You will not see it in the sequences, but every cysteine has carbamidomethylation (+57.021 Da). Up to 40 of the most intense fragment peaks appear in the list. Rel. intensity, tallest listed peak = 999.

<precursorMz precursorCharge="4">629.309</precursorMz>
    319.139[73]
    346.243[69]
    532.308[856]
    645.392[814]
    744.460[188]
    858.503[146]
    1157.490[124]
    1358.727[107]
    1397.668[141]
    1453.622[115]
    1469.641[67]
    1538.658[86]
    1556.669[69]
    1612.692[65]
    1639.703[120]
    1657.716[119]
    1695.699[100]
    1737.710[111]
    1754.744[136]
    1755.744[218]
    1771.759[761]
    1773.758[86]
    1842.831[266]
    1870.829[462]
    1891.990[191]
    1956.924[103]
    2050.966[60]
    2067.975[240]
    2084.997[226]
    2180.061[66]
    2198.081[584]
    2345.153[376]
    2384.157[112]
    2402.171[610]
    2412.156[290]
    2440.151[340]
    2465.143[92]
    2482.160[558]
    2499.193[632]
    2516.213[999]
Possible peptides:
1. NGFIQSLKDDPSQSTNVLGEAKK with a calcium ion in place of two protons (+37.947 Da) (unlocalised) - 0.40
Fragment annotation: 346.243 -> y3+, 532.308 -> y5+, 645.392 -> y6+, 744.460 -> y7+, 858.503 -> y8+, 1358.727 -> y13+, 319.139 -> b3+

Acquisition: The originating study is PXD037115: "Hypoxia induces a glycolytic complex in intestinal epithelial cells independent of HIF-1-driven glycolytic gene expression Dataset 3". Sample from Homo sapiens. Sample conditions: strain: Caco-2; material: cells. Peptides were generated by digestion with trypsin. Data acquired on Q Exactive. Where isotope peaks gave a fragment's charge, it was converted to its singly charged m/z.